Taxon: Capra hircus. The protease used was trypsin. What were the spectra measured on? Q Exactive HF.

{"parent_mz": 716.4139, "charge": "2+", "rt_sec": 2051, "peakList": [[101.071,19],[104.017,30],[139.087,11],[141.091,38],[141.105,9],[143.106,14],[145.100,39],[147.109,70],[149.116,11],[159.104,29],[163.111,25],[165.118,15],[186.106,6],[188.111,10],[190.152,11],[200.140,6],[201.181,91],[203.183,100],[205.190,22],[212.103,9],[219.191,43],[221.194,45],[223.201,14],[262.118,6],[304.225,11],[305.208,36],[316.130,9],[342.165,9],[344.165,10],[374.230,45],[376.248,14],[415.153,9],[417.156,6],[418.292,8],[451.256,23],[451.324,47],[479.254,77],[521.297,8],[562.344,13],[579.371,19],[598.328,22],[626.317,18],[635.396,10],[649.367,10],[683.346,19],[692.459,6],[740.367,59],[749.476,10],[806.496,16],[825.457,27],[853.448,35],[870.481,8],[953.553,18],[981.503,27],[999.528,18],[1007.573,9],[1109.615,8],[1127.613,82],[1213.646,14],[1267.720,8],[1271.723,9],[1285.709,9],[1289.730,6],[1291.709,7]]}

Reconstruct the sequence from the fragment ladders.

The neutral mass calculated from the precursor m/z 716.4139 and charge 2+ is 1430.813 Da.

y fragments, read from the C-terminus, starting with one water and one proton (19.018):
y2 579.371: +560.353 = a gap, perhaps K(+304.21) + Q
y3 692.459: +113.088 = L/I
y4 749.476: +57.017 = G
y5 806.496: +57.020 = G
y6 953.553: +147.057 = F
Remainder from the last y ion to MH+: 478.27 = a mass that would fit S + S, after taking off the terminal +304.21

b ions in order from the N-terminus, measured from a proton (1.007):
b(n) 479.254: +478.247 = an unassigned stretch
b(n) 626.317: +147.063 = F
b(n) 683.346: +57.029 = G
b(n) 740.367: +57.021 = G
b(n) 853.448: +113.081 = L/I
b(n) 981.503: +128.055 = Q
Subtract the last b ion from the whole peptide (MH+, less water): 432.31 = K(+304.21)

From these steps alone: [478.247]FGGLQK[iTRAQ8plex]. Any L could be I.

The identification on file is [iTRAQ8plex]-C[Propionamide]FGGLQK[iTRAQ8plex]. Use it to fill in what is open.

478.247 Da is [iTRAQ8plex]-C[Propionamide], whose residues add up to 478.252.
Whole peptide: calculated 1430.817 Da, measured 1430.813.

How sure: 0.90
Peak labels:
- 579.371: y2
- 692.459: y3
- 749.476: y4
- 806.496: y5
- 953.553: y6
- 479.254: b1
- 626.317: b2
- 683.346: b3
- 740.367: b4
- 853.448: b5
- 981.503: b6
- 562.344: y2-NH3
- 451.256: a1
- 598.328: a2
- 825.457: a5
- 262.118: int(FGG)
- 101.071: immonium Q
- 305.208: whole tag